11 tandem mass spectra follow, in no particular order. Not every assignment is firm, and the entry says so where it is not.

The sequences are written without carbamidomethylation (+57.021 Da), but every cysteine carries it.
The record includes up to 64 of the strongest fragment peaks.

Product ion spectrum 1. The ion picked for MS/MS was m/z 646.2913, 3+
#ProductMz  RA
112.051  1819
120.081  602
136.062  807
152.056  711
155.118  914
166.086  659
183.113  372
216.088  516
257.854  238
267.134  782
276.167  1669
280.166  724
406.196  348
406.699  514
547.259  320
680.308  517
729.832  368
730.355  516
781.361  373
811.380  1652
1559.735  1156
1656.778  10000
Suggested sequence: S(ph)LPTVNTEGFPHWDTR, probability 85%; none of these, probability 15%
Matched peaks:
276.167 y2
811.380 y6
406.196 y6^2
680.308 y11^2
1559.735 y13
1656.778 y14
183.113 b2-H3PO4
280.166 b3-H3PO4
120.081 imm. F

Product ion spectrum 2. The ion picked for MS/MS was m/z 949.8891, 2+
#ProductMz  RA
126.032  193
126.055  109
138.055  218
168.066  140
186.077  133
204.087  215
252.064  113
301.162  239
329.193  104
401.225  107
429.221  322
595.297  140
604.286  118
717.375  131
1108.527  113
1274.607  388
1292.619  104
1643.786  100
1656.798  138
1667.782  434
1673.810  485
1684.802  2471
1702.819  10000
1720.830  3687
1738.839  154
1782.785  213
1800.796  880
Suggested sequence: GSRQPS(ph)HQGS(ph)ISGMGPR, probability 85%; none of these, probability 15%
Matched peaks:
329.193 y3
604.286 y6
717.375 y7
301.162 b3
429.221 b4
1108.527 y11-H3PO4
595.297 b6-H3PO4
401.225 a4

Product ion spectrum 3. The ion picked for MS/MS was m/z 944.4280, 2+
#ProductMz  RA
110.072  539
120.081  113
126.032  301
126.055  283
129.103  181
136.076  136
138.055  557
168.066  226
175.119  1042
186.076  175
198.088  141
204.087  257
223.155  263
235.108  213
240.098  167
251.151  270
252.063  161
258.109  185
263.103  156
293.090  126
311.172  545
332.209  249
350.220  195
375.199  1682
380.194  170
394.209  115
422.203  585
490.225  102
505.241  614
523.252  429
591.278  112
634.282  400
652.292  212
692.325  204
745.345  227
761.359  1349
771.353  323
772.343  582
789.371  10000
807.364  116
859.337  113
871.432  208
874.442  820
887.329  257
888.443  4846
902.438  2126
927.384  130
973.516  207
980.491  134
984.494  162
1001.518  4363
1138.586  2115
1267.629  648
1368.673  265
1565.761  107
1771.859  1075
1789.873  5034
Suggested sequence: (pyro)-QIS(ph)QTEHIVPTTDAER, probability 95%
Matched peaks:
175.119 y1
375.199 y3
490.225 y4
591.278 y5
692.325 y6
789.371 y7
888.443 y8
1001.518 y9
1138.586 y10
1267.629 y11
1368.673 y12
887.329 b7
772.343 y7-NH3
984.494 y9-NH3
1565.761 y14-H3PO4
422.203 b4-H3PO4
523.252 b5-H3PO4
652.292 b6-H3PO4
902.438 b8-H3PO4
859.337 a7
223.155 int. HI-CO
251.151 int. HI
350.220 int. HIV
380.194 int. EHI
110.072 imm. H

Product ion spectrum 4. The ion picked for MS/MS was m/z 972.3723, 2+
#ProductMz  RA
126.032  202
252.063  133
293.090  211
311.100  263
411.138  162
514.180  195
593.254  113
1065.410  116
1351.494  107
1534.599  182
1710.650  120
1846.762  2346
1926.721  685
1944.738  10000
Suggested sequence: SRS(ph)PAANDNQDDSRDTD, probability 45%; S(ph)RSPAANDNQDDSRDTD, probability 15%; none of these, probability 40%
Matched peaks, taking the likeliest candidate:
593.254 y5
1065.410 y9
411.138 b3
1351.494 b12

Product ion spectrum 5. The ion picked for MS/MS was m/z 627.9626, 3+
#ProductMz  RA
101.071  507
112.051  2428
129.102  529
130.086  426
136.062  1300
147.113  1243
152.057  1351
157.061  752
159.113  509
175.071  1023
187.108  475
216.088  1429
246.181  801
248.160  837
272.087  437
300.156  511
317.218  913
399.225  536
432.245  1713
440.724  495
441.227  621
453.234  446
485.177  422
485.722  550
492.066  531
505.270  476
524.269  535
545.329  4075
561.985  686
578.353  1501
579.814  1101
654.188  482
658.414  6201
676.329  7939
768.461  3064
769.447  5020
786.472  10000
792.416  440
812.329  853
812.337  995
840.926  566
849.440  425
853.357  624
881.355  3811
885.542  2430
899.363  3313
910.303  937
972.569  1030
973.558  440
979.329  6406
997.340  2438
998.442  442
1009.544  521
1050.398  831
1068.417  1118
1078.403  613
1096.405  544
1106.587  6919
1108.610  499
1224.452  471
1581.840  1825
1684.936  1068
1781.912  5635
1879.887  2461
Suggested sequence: SDS(ph)FHQQSVQLLDAVK, probability 60%; S(ph)DSFHQQSVQLLDAVK, probability 35%
Matched peaks, taking the likeliest candidate:
147.113 y1
246.181 y2
317.218 y3
159.113 y3^2
432.245 y4
545.329 y5
658.414 y6
786.472 y7
885.542 y8
972.569 y9
654.188 b5
910.303 b7
997.340 b8
1096.405 b9
129.102 y1-H2O
130.086 y1-NH3
768.461 y7-H2O
769.447 y7-NH3
1581.840 y14-H3PO4
272.087 b3-H3PO4
812.329 b7-H3PO4
899.363 b8-H3PO4
979.329 b8-H2O
998.442 b9-H3PO4
1078.403 b9-H2O
175.071 a2
1068.417 a9
187.108 int. SV
300.156 int. LDA
399.225 int. LDAV
101.071 imm. Q
973.558 y9 isotope

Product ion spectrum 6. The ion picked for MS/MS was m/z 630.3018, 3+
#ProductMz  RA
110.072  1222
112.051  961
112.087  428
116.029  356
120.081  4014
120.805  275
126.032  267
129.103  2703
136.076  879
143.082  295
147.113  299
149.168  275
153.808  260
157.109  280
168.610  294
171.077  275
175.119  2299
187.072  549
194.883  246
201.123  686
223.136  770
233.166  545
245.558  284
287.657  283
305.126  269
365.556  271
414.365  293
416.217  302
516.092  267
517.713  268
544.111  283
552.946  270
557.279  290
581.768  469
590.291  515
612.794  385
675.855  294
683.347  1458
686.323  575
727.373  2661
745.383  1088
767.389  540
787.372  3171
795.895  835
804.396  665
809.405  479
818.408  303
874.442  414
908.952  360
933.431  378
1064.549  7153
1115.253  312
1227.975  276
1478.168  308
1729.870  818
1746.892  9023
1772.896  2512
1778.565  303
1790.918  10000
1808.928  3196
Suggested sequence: RTS(ph)LTADFITEENRR, probability 70%; RTSLT(ph)ADFITEENRR, probability 20%; RT(ph)SLTADFITEENRR, probability 10%
Matched peaks, taking the likeliest candidate:
175.119 y1
223.136 y3^2
287.657 y4^2
804.396 y6
1064.549 y8
590.291 y9^2
157.109 y1-H2O
557.279 y4-NH3
686.323 y5-NH3
787.372 y6-NH3
767.389 y13-H3PO4^2
727.373 b7-H3PO4
874.442 b8-H3PO4
112.087 imm. R-NH3
120.081 imm. F

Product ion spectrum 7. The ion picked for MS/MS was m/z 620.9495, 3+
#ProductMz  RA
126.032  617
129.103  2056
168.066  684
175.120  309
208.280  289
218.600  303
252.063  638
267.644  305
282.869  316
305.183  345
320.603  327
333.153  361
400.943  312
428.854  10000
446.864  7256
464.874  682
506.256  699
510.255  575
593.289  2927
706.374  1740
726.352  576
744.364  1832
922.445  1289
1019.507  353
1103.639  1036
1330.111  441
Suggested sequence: RKSSSS(ph)EPSELSSNTGK, probability 25%; RKSSS(ph)SEPSELSSNTGK, probability 20%; RKS(ph)SSSEPSELSSNTGK, probability 20%; RKSS(ph)SSEPSELSSNTGK, probability 20%
Matched peaks, taking the likeliest candidate:
305.183 y3
506.256 y5
593.289 y6
706.374 y7
922.445 y9
1019.507 y10
510.255 y10^2
129.103 y1-H2O
744.364 b7-H3PO4

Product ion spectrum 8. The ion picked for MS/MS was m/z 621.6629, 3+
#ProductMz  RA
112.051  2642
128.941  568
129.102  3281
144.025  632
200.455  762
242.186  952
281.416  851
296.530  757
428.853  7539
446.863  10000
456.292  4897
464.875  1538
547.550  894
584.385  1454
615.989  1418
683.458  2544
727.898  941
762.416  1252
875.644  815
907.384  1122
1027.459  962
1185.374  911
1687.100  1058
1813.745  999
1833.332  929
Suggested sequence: KIS(ph)VQSDDNIVKPALR, probability 70%; KISVQS(ph)DDNIVKPALR, probability 20%
Matched peaks, taking the likeliest candidate:
456.292 y4
584.385 y5
683.458 y6
727.898 y13^2
242.186 b2
762.416 y14-H3PO4^2
615.989 prec-NH3^3

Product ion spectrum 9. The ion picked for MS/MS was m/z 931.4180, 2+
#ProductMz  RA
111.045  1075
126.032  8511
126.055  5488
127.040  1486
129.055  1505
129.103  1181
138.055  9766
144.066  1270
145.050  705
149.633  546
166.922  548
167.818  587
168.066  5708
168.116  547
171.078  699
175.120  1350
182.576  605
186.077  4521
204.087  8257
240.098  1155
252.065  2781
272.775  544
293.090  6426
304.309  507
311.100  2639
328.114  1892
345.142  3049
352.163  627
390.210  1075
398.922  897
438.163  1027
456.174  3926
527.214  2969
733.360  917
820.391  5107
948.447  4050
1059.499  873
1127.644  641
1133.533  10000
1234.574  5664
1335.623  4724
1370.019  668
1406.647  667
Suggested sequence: (pyro)-QSEQATTGQQSGNATTNR, probability 99%
Matched peaks:
175.120 y1
390.210 y3
733.360 y7
820.391 y8
948.447 y9
1133.533 y11
1234.574 y12
1335.623 y13
1406.647 y14
328.114 b3
456.174 b4
527.214 b5
438.163 b4-H2O
171.078 a2
345.142 int. SEQ

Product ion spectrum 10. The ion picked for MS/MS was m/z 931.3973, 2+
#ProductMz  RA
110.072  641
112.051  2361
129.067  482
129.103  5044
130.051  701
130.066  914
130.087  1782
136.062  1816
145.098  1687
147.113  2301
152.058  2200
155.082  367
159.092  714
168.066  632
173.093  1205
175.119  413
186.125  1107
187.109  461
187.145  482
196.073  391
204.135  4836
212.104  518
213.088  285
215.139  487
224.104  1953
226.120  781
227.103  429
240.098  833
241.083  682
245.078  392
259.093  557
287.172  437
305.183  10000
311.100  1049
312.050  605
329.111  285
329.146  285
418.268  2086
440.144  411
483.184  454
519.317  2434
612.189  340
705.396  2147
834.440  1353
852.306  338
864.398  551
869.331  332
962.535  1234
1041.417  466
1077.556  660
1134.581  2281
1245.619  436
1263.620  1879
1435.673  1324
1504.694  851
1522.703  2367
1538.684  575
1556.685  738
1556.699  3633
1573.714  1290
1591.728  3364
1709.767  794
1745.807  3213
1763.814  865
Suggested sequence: ATS(ph)SGDEGDKEWTITGK, probability 75%; ATSS(ph)GDEGDKEWTITGK, probability 25%
Matched peaks, taking the likeliest candidate:
147.113 y1
204.135 y2
305.183 y3
418.268 y4
519.317 y5
705.396 y6
834.440 y7
962.535 y8
1077.556 y9
1134.581 y10
1263.620 y11
1435.673 y13
1522.703 y14
173.093 b2
129.103 y1-H2O
130.087 y1-NH3
186.125 y2-H2O
187.109 y2-NH3
287.172 y3-H2O
1245.619 y11-H2O
1504.694 y14-H2O
1591.728 y15-H3PO4
155.082 b2-H2O
329.146 b4-H3PO4
145.098 a2
187.145 int. TI-CO
215.139 int. TI
245.078 int. DE
159.092 imm. W

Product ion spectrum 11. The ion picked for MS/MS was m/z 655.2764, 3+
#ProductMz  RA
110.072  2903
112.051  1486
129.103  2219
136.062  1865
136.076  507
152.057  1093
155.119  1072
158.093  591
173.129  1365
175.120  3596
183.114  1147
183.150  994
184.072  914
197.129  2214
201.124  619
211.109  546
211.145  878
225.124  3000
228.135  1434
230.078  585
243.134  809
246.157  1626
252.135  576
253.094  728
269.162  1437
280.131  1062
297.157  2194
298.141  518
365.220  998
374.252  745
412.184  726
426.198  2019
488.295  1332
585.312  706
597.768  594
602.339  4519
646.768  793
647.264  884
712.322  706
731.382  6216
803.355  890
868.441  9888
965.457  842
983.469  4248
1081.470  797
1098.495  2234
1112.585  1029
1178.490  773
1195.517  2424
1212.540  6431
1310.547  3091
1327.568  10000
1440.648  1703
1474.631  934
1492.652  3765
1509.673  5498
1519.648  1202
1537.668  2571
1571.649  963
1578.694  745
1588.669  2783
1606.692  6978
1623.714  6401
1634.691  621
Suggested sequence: (ac)-SLNS(ph)LDNDDHENNKAR, probability 70%; (ac)-S(ph)LNSLDNDDHENNKAR, probability 30%
Matched peaks, taking the likeliest candidate:
175.120 y1
246.157 y2
374.252 y3
488.295 y4
602.339 y5
731.382 y6
868.441 y7
983.469 y8
1098.495 y9
1212.540 y10
1327.568 y11
1440.648 y12
243.134 b2
158.093 y1-NH3
585.312 y5-NH3
965.457 y8-H2O
1081.470 y9-NH3
1195.517 y10-NH3
597.768 y10-H2O^2
1310.547 y11-NH3
712.322 y12-NH3^2
1509.673 y13-H3PO4
1623.714 y14-H3PO4
225.124 b2-H2O
426.198 b4-H3PO4
228.135 int. LN
230.078 int. DN
253.094 int. DH
110.072 imm. H

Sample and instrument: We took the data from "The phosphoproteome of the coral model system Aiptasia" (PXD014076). The sample material stems from Exaiptasia diaphana. The protease here was trypsin. These are deconvoluted peaks, so an ion of higher charge, the precursor included, can appear at its 1+ m/z.